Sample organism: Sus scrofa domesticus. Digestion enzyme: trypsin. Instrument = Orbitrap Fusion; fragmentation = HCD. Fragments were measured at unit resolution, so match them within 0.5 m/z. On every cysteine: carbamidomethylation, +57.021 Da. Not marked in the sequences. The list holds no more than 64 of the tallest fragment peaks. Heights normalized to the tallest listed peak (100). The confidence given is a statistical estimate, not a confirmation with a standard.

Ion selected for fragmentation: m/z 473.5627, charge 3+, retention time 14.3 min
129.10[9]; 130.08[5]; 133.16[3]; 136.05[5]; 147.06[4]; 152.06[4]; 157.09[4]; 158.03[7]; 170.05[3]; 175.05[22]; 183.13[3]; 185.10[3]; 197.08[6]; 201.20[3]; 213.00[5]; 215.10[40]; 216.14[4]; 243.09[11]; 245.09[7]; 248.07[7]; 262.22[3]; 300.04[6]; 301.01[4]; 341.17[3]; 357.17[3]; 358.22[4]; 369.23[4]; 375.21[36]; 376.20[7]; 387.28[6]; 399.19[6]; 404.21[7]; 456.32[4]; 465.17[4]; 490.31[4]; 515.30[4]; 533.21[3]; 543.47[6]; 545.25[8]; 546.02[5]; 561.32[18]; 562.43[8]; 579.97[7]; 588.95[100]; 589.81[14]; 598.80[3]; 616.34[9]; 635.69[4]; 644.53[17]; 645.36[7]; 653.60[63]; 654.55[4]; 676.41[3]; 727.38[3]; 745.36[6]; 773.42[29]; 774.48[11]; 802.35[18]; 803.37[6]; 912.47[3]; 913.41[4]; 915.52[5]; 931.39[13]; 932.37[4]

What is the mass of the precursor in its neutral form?
The calculation (m/z − 1.00728) × 3 returns 1417.666 Da.

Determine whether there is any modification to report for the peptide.
None.

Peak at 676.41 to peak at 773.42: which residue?
Spacing 97.01 -> proline (P), residue mass 97.05.

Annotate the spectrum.
175.05 y1; 262.22 y2; 375.21 y3; 561.32 y5; 676.41 y6; 773.42 y7; 545.25 y9++; 588.95 y10++; 653.60 y11++; 243.09 b2; 157.09 y1-H2O; 158.03 y1-NH3; 245.09 y2-NH3; 357.17 y3-H2O; 644.53 y11-H2O++; 215.10 a2; 376.20 y3 isotope; 562.43 y5 isotope; 774.48 y7 isotope

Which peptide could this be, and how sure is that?
LESCRPDADLSR (0.99)